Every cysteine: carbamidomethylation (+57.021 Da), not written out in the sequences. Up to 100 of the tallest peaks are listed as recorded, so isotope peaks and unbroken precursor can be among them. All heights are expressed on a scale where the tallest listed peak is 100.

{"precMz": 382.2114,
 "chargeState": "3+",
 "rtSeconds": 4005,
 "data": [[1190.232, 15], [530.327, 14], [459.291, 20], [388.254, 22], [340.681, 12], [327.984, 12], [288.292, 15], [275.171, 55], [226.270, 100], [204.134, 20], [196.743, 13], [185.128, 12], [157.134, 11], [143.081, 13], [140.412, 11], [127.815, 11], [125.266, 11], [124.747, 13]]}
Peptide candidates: {"AATEELAALAGK": 0.99}
Calculated mass: 1143.6136 Da
Precursor mass error: -1.0 ppm
Intensity explained: 38%
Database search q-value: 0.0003
From protein: glutamate--tRNA ligase (CHLRE_11g467547v5, A8JF35)
Position in protein: 162-173
Order not fixed by the main ion series: T3-L6, G11-K12
Fragment ions: 143.081 b2, 204.134 y2, 275.171 y3, 388.254 y4, 459.291 y5, 530.327 y6

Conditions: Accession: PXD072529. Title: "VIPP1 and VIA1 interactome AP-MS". Species in the dataset: Synechocystis sp. PCC 6803 and Chlamydomonas reinhardtii. Recorded for this sample: extract: co-immunoprecipitation eluate, in-gel trypsin digest. Digested with trypsin. The data were collected using HCD fragmentation.